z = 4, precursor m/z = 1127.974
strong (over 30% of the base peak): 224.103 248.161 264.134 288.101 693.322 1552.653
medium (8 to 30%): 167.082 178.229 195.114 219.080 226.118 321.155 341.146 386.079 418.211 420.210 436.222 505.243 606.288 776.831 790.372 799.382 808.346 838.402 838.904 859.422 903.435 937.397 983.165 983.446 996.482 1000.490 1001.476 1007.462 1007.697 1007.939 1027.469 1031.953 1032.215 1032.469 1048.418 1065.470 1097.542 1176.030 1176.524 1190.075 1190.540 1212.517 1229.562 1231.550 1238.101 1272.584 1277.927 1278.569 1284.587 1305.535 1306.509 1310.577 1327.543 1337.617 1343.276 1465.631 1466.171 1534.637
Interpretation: M[Oxidation]AS[Phospho]PPPSGPPSAAHTPFHQS[Phospho]PVEEKSEPQDFQEDSWGDTK
Conf.: 0.50
Close rivals: M[Oxidation]AS[Phospho]PPPSGPPSAAHT[Phospho]PFHQSPVEEKSEPQDFQEDSWGDTK - 0.20; M[Oxidation]AS[Phospho]PPPS[Phospho]GPPSAAHTPFHQSPVEEKSEPQDFQEDSWGDTK - 0.10; M[Oxidation]AS[Phospho]PPPSGPPS[Phospho]AAHTPFHQSPVEEKSEPQDFQEDSWGDTK - 0.05
Species: Mus musculus
Neutral mass: 4507.867 Da
Fragment matches (best match): 219.08: b2, 248.16: y2, 288.10: b3-98, 341.15: PQD internal, 386.08: b3, 420.21: y4, 436.22: PPPSG internal, 606.29: y5, 693.32: y6, 776.83: y13^2, 808.35: y7, 937.40: y8, 1048.42: y9-17, 1176.03: y20^2, 1176.52: y20^2+i, 1212.52: y10, 1310.58: y35^3, 1327.54: y11, 1534.64: y13-18, 1552.65: y13

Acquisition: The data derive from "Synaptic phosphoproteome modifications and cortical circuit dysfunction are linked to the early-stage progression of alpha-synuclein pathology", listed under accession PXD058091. Species: Mus musculus. The sample: strain: C57; material: sensorimotor cortex homogenate; treatment: monomeric alpha-synuclein (control); time: 3 months post-injection; extract: phosphopeptide enrichment (PolyMAC). Enzymatic digestion was performed using trypsin. Setup: Orbitrap Fusion Lumos, HCD.